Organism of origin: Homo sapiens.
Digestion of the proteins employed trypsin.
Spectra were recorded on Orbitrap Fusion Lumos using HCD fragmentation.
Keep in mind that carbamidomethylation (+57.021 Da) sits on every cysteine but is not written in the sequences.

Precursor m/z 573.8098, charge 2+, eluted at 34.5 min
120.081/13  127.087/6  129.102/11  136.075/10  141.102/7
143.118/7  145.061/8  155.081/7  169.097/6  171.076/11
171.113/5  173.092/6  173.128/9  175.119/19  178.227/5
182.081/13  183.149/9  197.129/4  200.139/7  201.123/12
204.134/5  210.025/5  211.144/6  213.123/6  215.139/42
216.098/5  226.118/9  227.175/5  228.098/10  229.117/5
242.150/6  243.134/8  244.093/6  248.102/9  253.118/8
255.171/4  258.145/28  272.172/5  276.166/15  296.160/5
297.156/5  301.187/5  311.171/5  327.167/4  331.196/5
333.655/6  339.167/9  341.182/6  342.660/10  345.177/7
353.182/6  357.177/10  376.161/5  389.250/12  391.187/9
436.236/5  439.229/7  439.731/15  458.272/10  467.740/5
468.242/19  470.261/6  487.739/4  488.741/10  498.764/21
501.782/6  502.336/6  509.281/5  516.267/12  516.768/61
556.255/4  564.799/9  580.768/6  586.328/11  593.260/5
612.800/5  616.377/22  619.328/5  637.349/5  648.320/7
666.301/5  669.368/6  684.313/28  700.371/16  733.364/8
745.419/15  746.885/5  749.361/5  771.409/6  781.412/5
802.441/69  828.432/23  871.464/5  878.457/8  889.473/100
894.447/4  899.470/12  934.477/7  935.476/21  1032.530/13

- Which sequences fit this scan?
  SGLSGENLITR, 0.99

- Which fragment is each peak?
  b2 = 145.061, y1 = 175.119, b3 = 258.145, y2 = 276.166, b4-H2O = 327.167, int. ENL-H2O = 339.167, b4 = 345.177, int. ENL = 357.177, y3 = 389.250, y8-H2O++ = 436.236, int. ENLI = 470.261, y9++ = 501.782, y4 = 502.336, p-H2O++ = 564.799, y5 = 616.377, y6 = 745.419, y7 = 802.441, y8 = 889.473